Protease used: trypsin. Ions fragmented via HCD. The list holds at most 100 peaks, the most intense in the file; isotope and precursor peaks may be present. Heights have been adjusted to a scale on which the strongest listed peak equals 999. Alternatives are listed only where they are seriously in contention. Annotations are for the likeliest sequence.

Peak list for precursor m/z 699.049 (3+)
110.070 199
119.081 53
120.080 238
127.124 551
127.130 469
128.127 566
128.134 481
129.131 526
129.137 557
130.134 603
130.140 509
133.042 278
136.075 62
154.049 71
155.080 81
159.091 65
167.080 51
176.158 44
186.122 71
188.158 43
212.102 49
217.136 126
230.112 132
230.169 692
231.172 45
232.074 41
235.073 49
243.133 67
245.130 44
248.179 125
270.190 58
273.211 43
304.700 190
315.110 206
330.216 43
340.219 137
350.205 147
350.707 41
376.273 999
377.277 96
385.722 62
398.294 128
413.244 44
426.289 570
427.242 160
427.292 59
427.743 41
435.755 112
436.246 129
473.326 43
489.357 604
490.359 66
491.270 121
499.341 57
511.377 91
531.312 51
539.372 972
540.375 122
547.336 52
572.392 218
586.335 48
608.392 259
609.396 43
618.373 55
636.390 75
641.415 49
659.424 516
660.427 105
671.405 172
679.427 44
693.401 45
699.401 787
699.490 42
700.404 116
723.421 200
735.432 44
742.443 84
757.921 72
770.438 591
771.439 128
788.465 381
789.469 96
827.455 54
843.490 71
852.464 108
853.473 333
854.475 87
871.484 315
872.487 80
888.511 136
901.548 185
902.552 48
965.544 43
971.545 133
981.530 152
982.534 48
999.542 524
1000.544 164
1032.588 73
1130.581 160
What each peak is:
376.273,y1
489.357,y2
636.390,y3
723.421,y4
852.464,y5
965.544,y6
426.289,b2
539.372,b3
770.438,b5
871.484,b6
999.542,b7
1130.581,b8
572.392,y3-CH4SO
659.424,y4-CH4SO
788.465,y5-CH4SO
901.548,y6-CH4SO
1032.588,y7-CH4SO
853.473,b6-H2O
981.530,b7-H2O
398.294,a2
511.377,a3
742.443,a5
843.490,a6
971.545,a7
212.102,TQ-H2O internal
217.136,ML-CO internal
230.112,TQ internal
232.074,C(cam)A internal
235.073,SM(ox) internal
243.133,LE internal
245.130,ML internal
133.042,imm(C(cam))
230.169,tag ion
127.124,reporter ion
127.130,reporter ion
128.127,reporter ion
128.134,reporter ion
129.131,reporter ion
129.137,reporter ion
130.134,reporter ion
130.140,reporter ion
231.172,tag ion M+1
377.277,y1 M+1
427.292,b2 M+1
490.359,y2 M+1
540.375,b3 M+1
660.427,y4-CH4SO M+1
771.439,b5 M+1
789.469,y5-CH4SO M+1
854.475,b6-H2O M+1
872.487,b6 M+1
902.552,y6-CH4SO M+1
982.534,b7-H2O M+1
1000.544,b7 M+1
Best hit: (tmt)-PVIC(cam)ATQMLESM(ox)IK(tmt)
Match probability: 99%
PTMs: a TMT 6/10/11-plex tag on the N-terminus, carbamidomethylation on C4, oxidation on M12 and a TMT 6/10/11-plex tag on K14
Molecular formula: C85[13C]8H161N19[15N]2O26S3
Matched intensity: 75%
Cleavages seen: 11 of 13
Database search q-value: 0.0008
Observed mass: 2094.125 Da
Order not shown by the fragments: P1-V2, C4-A5